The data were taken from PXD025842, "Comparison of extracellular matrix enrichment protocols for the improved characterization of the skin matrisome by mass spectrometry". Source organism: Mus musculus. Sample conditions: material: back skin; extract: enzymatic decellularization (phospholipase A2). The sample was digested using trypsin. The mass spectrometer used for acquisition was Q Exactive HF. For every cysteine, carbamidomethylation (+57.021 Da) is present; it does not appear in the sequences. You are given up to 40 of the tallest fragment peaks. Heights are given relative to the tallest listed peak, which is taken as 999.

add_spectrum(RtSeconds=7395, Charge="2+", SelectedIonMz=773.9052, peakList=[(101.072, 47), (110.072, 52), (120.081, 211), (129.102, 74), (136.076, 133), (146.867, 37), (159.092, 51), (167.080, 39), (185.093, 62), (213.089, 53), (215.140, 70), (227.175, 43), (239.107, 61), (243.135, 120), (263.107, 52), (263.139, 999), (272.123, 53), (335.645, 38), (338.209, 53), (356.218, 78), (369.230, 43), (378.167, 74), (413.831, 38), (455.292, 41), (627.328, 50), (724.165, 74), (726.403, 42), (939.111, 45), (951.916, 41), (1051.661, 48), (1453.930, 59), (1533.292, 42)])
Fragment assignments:
y2	263.139
y3	378.167
b2	243.135
b3	356.218
b4	455.292
b6	627.328
b7	726.403
b3-H2O	338.209
a2	215.140
internal-DP-CO	185.093
internal-DP	213.089
internal-IL	227.175
internal-VGD	272.123
imm F	120.081
Match: EILVGDVGATITDPF, probability 99%
PTMs: none | Elemental formula: C70H111N15O24 | Precursor mass error: +2.1 ppm | Backbone bonds with an ion: 7 of 14 | Protein match: Destrin (Dstn, Q9R0P5) | Location: 54-68 | Neutral mass: 1545.796 Da | Cleavage: one end was not made by the enzyme | Order not shown by the fragments: E1-I2, G5-D6, G8-T12, P14-F15